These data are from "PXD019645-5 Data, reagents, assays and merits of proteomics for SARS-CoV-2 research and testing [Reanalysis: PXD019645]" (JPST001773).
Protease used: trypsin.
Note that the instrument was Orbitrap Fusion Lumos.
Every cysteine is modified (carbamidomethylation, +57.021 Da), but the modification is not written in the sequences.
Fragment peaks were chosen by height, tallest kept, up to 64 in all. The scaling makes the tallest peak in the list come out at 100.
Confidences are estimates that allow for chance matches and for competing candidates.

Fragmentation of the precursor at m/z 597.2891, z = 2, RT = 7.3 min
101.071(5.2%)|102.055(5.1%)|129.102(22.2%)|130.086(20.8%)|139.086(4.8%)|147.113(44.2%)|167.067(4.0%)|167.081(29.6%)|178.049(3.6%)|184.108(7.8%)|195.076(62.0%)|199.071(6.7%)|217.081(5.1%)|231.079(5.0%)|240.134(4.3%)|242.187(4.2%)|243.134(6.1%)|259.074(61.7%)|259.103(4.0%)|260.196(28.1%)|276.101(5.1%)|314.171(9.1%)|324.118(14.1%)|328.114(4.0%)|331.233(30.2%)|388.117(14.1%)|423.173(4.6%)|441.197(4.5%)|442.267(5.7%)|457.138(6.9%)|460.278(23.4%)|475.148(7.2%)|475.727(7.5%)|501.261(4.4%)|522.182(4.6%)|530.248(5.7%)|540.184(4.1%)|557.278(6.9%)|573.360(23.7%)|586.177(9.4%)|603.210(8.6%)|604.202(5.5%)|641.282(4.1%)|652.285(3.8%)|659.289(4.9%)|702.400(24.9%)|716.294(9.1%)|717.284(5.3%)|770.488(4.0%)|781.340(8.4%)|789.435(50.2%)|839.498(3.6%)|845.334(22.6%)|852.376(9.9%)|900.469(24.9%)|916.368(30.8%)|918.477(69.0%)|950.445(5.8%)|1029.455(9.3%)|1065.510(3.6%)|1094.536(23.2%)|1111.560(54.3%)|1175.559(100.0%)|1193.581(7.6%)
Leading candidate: QM[Oxidation]ESELEALK (prob. 0.99)
Mods: oxidation on M2; Formula: C49H84N12O20S; Monoisotopic mass: 1192.5646 Da; Precursor error: -0.8 ppm; Explained intensity: 57%; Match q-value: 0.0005; Order taken from the database: none
Interpreted peaks:
- 147.11: y1
- 260.20: y2
- 331.23: y3
- 460.28: y4
- 573.36: y5
- 702.40: y6
- 789.44: y7
- 918.48: y8
- 1065.51: y9
- 276.10: b2
- 129.10: y1-H2O
- 130.09: y1-NH3
- 242.19: y2-H2O
- 442.27: y4-H2O
- 900.47: y8-H2O
- 259.07: b2-NH3
- 388.12: b3-NH3
- 475.15: b4-NH3
- 603.21: b5-H2O
- 716.29: b6-H2O
- 845.33: b7-H2O
- 916.37: b8-H2O
- 1029.46: b9-H2O
- 101.07: a1
- 199.07: int. ES-H2O
- 217.08: int. ES
- 243.13: int. EL
- 314.17: int. LEA
- 102.06: imm. E